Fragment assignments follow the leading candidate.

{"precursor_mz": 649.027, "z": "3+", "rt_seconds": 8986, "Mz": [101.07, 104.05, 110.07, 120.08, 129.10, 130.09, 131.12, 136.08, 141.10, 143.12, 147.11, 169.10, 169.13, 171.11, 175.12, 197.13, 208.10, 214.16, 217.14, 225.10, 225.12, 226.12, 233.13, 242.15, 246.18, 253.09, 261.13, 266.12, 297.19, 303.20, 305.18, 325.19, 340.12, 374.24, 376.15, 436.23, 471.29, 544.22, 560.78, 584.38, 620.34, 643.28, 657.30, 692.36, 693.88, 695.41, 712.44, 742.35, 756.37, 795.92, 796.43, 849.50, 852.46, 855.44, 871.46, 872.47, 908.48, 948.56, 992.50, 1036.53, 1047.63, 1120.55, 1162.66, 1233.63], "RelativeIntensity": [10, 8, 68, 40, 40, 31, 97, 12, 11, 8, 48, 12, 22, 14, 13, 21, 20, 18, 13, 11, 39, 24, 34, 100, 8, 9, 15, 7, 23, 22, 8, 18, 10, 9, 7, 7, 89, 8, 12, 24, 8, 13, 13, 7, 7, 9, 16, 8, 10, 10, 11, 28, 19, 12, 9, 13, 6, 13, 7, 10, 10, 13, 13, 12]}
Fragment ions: 101.07 = Imm-Q | 110.07 = Imm-H | 120.08 = Imm-F | 129.10 = y(1)-H2O+ | 130.09 = y(1)-NH3+ | 141.10 = internal PA-CO | 143.12 = internal LG-CO | 147.11 = y(1)+ | 169.10 = internal PA | 171.11 = internal LG | 214.16 = a(2)+ | 225.10 = internal SH | 225.12 = b(2)-NH3+ | 226.12 = internal PAG | 242.15 = b(2)+ | 246.18 = y(2)+ | 253.09 = internal HD | 266.12 = internal HQ | 303.20 = y(3)+ | 325.19 = internal PAGV | 340.12 = internal SHD | 374.24 = y(4)+ | 471.29 = y(5)+ | 584.38 = y(6)+ | 693.88 = y(13)++ | 695.41 = y(7)-NH3+ | 712.44 = y(7)+ | 795.92 = y(15)++ | 796.43 = y(15)++ isotope | 849.50 = y(8)+ | 852.46 = y(16)++ | 948.56 = y(9)+ | 1047.63 = y(10)+ | 1162.66 = y(11)+ | 1233.63 = b(11)+
Leading candidate: LQLGFSHDVVHQLPAGVK, very strong
Theoretical neutral mass: 1944.0581 Da | Bonds covered: 14 of 17 | From protein: Large ribosomal subunit protein uL6 (rplF, Q7WRA8) | Position in protein: 105-122 | Organism: Bordetella bronchiseptica | Residues whose order the peaks leave open: L1-Q2, G4-F5, S6-H7
Likely interfering peptide: M[Oxidation]LDTTVALMSAK (2+), giving 261.13 = b(2)+ | 305.18 = y(3)+ | 376.15 = b(3)+ | 620.34 = y(6)+ | 1036.53 = y(10)+

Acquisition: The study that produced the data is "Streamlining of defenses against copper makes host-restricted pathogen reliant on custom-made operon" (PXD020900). Material from Bordetella bronchiseptica was analysed. Sample details: material: cells; medium: Stainer-Scholte medium. The digestion used trypsin. The spectra were recorded on Q Exactive.